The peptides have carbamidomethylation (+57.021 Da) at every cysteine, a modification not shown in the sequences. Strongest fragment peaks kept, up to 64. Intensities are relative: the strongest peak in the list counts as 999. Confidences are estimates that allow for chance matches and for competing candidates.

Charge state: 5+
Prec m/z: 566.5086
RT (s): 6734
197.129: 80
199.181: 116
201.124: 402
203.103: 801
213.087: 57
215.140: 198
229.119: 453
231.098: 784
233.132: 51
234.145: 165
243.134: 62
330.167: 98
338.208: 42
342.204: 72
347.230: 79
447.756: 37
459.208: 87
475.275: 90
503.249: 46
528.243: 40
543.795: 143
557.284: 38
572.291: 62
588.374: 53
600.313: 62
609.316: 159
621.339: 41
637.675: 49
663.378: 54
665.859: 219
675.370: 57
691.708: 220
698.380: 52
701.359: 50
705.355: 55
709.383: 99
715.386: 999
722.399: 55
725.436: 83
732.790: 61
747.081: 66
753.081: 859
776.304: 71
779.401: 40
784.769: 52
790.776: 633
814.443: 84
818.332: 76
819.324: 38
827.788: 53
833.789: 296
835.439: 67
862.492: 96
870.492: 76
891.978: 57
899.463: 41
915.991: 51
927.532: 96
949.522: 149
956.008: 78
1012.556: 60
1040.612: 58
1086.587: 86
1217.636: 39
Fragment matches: y19 3+ 715.386, y20 3+ 753.081, a2 203.103, b2 231.098, y21 3+ 790.776, int. EV 229.119, int. IS 201.124, y22 3+ 833.789, y18 3+ 691.708, y11 2+ 665.859, int. TI 215.140, y2 234.145, y10 2+ 609.316, y8 949.522, y9 2+ 543.795, b3 330.167, y7 862.492, b4 459.208, y9 1086.587, y6 725.436, int. TI-H2O 197.129, y3 347.230, int. VEI 342.204, b5 572.291, int. EI 243.134, y10-H2O 2+ 600.313, b2-H2O 213.087, y12 2+ 722.399, y5 588.374, y10 1217.636
Possible sequences:
- TEVEIIASRPTSTIIMHSHHLQISK [firm]
Chemical formula: C123H206N36O38S; Calculated mass: 2827.5014 Da; Explained intensity: 79%; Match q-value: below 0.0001; Measured neutral mass: 2827.507 Da

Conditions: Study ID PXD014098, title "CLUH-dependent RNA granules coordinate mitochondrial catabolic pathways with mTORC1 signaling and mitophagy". This sample is of Mus musculus origin. Experimental condition: material: primary hepatocytes; genotype: liver-specific Cluh knockout. Proteins were subjected to digestion with trypsin. MS instrument: Q Exactive | fragmentation: HCD.